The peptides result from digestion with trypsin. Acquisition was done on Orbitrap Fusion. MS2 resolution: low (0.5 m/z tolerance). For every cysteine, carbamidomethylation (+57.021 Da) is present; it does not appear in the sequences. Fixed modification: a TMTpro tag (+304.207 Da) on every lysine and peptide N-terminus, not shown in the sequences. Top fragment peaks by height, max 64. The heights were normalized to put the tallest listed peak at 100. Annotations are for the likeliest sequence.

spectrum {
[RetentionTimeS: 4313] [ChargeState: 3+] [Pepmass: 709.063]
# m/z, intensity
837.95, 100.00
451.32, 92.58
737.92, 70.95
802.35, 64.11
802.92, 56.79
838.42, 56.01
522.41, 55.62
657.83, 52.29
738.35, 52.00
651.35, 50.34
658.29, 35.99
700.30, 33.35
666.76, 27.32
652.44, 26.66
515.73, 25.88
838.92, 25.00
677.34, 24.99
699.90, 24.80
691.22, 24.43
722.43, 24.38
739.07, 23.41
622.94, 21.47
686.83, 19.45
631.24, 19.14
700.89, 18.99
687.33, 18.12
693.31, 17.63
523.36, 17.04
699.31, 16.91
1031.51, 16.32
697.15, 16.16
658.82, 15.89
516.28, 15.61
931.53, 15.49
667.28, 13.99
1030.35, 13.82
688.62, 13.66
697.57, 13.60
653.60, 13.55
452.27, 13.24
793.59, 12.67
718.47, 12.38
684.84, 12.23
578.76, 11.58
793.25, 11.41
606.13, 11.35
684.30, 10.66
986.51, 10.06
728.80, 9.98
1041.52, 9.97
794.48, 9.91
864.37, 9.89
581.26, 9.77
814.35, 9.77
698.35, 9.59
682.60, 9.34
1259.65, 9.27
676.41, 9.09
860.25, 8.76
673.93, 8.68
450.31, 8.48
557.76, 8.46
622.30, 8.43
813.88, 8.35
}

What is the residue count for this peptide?
Length: 18 residues.

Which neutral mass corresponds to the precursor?
By the relation M = (m/z − 1.00728) × 3, M is 2124.167 Da.

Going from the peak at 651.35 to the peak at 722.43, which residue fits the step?
Measured gap 71.08 versus residue mass 71.04: a match to alanine (A).

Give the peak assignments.
451.32 is y1 +K, 522.41 is y2 +A, 651.35 is y3 +E, 722.43 is y4 +A, 864.37 is y6 +AA, 718.47 is b5, 931.53 is b8 +AAA, 515.73 is b9^2+ +V, 631.24 is b12^2+ +SGS, 666.76 is b13^2+ +A, 737.92 is b15^2+ +AA, 802.35 is b16^2+ +E, 837.95 is b17^2+ +A, 700.30 is b5-18, 657.83 is b13-18^2+, 793.59 is y5 or b16-18^2+, 452.27 is y1 M+1, 523.36 is y2 M+1, 652.44 is y3 M+1

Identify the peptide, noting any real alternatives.
EAAAAAAAVSGSAAAEAK, 99%

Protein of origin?
Attractin (ATRN, F6X837), residues 83 to 100.

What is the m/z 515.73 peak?
The m/z 515.73 peak is b9^2+, meaning the first 9 residues (EAAAAAAAV), charge 2+.

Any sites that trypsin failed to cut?
Missed cleavages: none.